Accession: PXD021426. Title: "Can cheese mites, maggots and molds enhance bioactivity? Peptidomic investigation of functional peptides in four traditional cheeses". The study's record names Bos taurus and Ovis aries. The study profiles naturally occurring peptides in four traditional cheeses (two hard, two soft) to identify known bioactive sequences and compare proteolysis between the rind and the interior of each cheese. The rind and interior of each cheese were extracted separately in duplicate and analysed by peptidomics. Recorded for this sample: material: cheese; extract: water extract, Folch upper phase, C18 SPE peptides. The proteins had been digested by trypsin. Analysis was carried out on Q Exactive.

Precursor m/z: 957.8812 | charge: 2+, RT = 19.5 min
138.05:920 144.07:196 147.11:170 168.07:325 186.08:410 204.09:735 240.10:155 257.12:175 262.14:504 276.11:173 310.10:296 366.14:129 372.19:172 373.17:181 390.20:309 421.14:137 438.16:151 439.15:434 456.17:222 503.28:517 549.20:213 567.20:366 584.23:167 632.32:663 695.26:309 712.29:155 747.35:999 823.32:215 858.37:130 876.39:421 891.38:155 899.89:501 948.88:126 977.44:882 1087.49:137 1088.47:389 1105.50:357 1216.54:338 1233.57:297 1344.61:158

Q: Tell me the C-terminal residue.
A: K (lysine).

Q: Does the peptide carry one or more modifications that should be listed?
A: Yes, this peptide carries phosphorylation on S2.

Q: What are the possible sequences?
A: QS(+79.97)EEQQQTEDELQDK
How sure: very strong, 99%
Runners-up: none close

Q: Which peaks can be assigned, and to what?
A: {"y1": 147.11, "internal-QQ": 257.12, "y2": 262.14, "y3-H2O": 372.19, "y3-NH3": 373.17, "y3": 390.20, "b4-H3PO4": 456.17, "y4": 503.28, "b5-H3PO4": 584.23, "y5": 632.32, "b6-H3PO4": 712.29, "y6": 747.35, "y7": 876.39, "p-H2O++": 948.88, "y8": 977.44, "y9-H2O": 1087.49, "y9-NH3": 1088.47, "y9": 1105.50, "y10-NH3": 1216.54, "y10": 1233.57}

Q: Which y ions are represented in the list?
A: y1, y2, y3, y4, y5, y6, y7, y8, y9 and y10.

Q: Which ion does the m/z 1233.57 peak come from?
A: The ion at m/z 1233.57 is y10, corresponding to the last 10 residues (QQTEDELQDK), charge 1+.

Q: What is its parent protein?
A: Beta-casein (CSN2, P02666, Bos taurus), residues 49 to 63 (not unique: other genes encoding it, 1).

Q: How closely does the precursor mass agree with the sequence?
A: Error in ppm: -2.6 (calculated m/z 957.8837).